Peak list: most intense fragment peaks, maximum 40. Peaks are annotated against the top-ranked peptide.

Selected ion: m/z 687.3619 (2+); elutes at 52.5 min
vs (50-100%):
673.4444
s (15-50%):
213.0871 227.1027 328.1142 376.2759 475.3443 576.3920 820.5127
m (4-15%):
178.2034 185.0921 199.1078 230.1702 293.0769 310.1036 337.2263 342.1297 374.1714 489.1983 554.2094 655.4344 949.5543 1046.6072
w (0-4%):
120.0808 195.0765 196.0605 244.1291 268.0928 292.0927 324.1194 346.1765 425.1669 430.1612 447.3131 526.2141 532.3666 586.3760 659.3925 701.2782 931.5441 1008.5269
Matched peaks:
y1 +K(tmt): 376.2759
y2 +V: 475.3443
y3 +T: 576.3920
y4 +P: 673.4444
y5 +F: 820.5127
y6 +E: 949.5543
y7 +P: 1046.6072
b2 +DP: 213.0871
b3 +D: 328.1142
b4 +P: 425.1669
b5 +E: 554.2094
b6 +F: 701.2782
y4-H2O: 655.4344
y6-H2O: 931.5441
b2-H2O: 195.0765
b3-H2O: 310.1036
a2: 185.0921
a5: 526.2141
internal PT: 199.1078
internal PE: 227.1027
internal DPE-H2O: 324.1194
internal DPE: 342.1297
internal FPT: 346.1765
internal PEF: 374.1714
internal DPEF: 489.1983
immonium F: 120.0808
intact tag: 230.1702
Match: DPDPEFPTVK(tmt)
ID confidence: very strong, 99%
Mods: a TMT 6/10/11-plex tag on K10 | Elemental formula: C60[13C]4H97N12[15N]O20 | Protein: Phosphopentomutase (Pgm2, Q7TSV4) | Taxon: Mus musculus | Observed mass: 1372.709 Da

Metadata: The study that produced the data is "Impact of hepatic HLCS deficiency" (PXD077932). Sample organism: Mus musculus. Cleaved with trypsin. Mass spectrometer: Orbitrap Fusion Lumos. Fragmentation method: HCD.